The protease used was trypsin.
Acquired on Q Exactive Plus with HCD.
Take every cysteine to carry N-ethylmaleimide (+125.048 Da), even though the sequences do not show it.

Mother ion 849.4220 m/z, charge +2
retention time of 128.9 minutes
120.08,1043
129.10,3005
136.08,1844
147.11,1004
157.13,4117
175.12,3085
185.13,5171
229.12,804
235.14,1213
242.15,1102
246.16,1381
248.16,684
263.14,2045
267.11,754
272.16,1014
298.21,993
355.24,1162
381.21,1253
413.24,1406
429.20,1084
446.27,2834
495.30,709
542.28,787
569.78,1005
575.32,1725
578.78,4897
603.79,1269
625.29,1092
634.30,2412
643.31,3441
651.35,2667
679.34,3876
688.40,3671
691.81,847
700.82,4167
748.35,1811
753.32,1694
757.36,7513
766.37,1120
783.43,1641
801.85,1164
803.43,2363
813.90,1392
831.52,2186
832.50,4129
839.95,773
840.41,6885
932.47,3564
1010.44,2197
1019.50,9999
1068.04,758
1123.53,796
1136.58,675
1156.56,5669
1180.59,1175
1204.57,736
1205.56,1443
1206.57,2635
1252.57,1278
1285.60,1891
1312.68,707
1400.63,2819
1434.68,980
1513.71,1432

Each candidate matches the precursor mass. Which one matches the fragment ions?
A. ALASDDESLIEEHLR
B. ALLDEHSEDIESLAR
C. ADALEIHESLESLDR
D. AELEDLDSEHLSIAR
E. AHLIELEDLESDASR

ALLDEHSEDIESLAR, candidate B. b and y ions matched: 5 for A, 26 for B, 2 for C, 6 for D and 2 for E.

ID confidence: 99%
Assigned peaks:
a(2): 157.13
y(1): 175.12
b(2): 185.13
LD internal: 229.12
y(2): 246.16
EH internal: 267.11
SLA internal: 272.16
b(3): 298.21
b(4): 413.24
y(4): 446.27
b(5): 542.28
y(10)-18(2+): 569.78
y(5): 575.32
y(10)(2+): 578.78
y(11)-18(2+): 634.30
y(11)(2+): 643.31
a(6): 651.35
b(6): 679.34
y(6): 688.40
y(12)-18(2+): 691.81
y(12)(2+): 700.82
y(13)(2+): 757.36
b(7): 766.37
y(7): 803.43
y(14)(2+): 813.90
prec-18(2+): 840.41
y(8): 932.47
b(9): 1010.44
y(9): 1019.50
b(10): 1123.53
y(10): 1156.56
b(11): 1252.57
y(11): 1285.60
y(12): 1400.63
b(13)-18: 1434.68
y(13): 1513.71